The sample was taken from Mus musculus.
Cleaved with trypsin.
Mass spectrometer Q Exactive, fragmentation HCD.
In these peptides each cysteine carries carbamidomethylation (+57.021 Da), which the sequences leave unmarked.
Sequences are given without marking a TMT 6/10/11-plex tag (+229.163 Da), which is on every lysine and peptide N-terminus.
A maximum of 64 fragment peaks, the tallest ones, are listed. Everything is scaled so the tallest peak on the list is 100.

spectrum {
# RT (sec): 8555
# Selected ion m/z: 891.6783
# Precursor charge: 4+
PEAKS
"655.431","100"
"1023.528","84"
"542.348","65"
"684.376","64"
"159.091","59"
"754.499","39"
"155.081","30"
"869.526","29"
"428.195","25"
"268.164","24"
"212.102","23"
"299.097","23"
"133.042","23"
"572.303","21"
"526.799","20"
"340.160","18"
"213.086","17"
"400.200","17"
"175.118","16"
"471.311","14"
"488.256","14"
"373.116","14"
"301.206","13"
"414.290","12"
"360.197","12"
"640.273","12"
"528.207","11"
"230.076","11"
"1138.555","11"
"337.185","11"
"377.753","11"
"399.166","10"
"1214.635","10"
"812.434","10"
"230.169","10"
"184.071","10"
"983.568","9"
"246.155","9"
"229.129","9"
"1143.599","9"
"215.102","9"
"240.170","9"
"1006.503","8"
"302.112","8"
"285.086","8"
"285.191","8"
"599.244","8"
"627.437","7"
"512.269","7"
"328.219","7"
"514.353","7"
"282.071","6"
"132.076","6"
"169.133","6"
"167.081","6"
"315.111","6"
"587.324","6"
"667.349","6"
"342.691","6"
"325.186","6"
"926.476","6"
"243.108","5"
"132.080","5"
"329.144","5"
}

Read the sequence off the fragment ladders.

The precursor ion at m/z 891.6783 carries charge 4+, so its neutral mass is 3562.684 Da.

The y series goes from the C-terminus, and its starting value is water plus a proton (19.018):
y1 175.118: +156.100 = R
y2 246.155: +71.037 = A
y3 360.197: +114.042 = N
y4 488.256: +128.059 = Q
y5 587.324: +99.068 = V
y6 684.376: +97.052 = P
y7 812.434: +128.058 = Q
y8 926.476: +114.042 = N
y9 1023.528: +97.052 = P
y10 1138.555: +115.027 = D
From the last y ion to the whole peptide (MH+): 2425.14 = a stretch of undetermined residues

b fragments, read from the N-terminus, starting with one proton (1.007):
b1 301.206: +300.199 = A with the terminal +229.16
b2 414.290: +113.084 = L/I
b3 471.311: +57.021 = G
b4 542.348: +71.037 = A
b5 655.431: +113.083 = L/I
b6 754.499: +99.068 = V
b7 869.526: +115.027 = D
b8 983.568: +114.042 = N
b9 1143.599: +160.031 = C(+57.02)
b10 1214.635: +71.036 = A

The complement of y 1138.555 lies 1211.51 from b 1214.635: a stretch of undetermined residues

Putting the steps together: ALGALVDNCA[1211.51]DPNQPVQNAR. This is not a full sequence. Read L as L or I.

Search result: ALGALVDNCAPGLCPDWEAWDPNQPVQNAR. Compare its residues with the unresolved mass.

1211.51 Da is PGLC(cam)PDWEAW, whose residues add up to 1211.507.
Calculated mass 3562.692 Da; observed 3562.684 Da.

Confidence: very high, 99%
Assignments: 655.431 (b5), 1023.528 (y9), 542.348 (b4), 684.376 (y6), 159.091 (Imm-W), 754.499 (b6), 155.081 (internal PG), 869.526 (b7), 428.195 (internal PGLC), 268.164 (internal PGL), 212.102 (internal PN), 133.042 (Imm-C(cam)), 340.160 (internal PNQ), 213.086 (internal PD), 175.118 (y1), 471.311 (b3), 488.256 (y4), 373.116 (internal CPD), 301.206 (b1), 414.290 (b2), 360.197 (y3), 640.273 (internal PGLCPD), 528.207 (internal PDWE), 230.076 (internal DN), 1138.555 (y10), 399.166 (internal PDW), 1214.635 (b10), 812.434 (y7), 230.169 (intact tag), 983.568 (b8), 246.155 (y2), 229.129 (y2-NH3), 1143.599 (b9), 215.102 (internal VD), 1006.503 (y9-NH3), 302.112 (internal DW), 599.244 (internal PDWEA), 627.437 (a5), 512.269 (y9++), 514.353 (a4), 587.324 (y5), 667.349 (y6-NH3), 342.691 (y6++), 325.186 (internal QPV), 926.476 (y8), 243.108 (internal NQ), 329.144 (internal VDN)